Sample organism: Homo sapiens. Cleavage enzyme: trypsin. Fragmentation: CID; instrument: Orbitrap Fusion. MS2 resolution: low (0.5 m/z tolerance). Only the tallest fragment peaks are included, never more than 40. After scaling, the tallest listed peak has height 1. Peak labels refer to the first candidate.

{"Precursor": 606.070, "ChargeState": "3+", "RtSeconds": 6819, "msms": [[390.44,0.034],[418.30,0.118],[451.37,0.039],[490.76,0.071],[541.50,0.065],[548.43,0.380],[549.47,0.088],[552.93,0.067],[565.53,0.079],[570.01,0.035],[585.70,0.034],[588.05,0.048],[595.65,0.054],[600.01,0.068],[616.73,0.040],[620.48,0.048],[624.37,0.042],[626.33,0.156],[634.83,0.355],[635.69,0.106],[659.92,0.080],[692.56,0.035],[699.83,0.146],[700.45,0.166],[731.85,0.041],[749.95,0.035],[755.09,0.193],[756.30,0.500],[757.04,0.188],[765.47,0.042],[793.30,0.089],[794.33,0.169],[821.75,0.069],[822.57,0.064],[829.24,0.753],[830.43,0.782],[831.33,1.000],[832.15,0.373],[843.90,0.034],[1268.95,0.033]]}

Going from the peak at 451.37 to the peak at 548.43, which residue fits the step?
Observed difference: 97.06. Matching residue: proline (P). Residue mass: 97.05.

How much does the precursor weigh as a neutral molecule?
The expression (m/z − 1.00728) × 3 evaluates to 1815.188 Da.

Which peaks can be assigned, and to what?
{"y2": 548.43, "b6++": 634.83, "y7++": 700.45, "y6++ or b6-H2O++": 626.33, "b1": 418.30, "y2 isotope": 549.47, "b2": 565.53, "y4++": 541.50, "y1": 451.37, "a1": 390.44, "b6": 1268.95}

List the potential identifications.
(+304.21)-LFGLTK(+304.21)PK(+304.21) (0.99)

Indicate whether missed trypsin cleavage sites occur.
It has none.

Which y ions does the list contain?
y1, y2, y4 and y7.

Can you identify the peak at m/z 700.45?
The ion at m/z 700.45 is y7++, corresponding to the last 7 residues (FGLTKPK), charge 2+.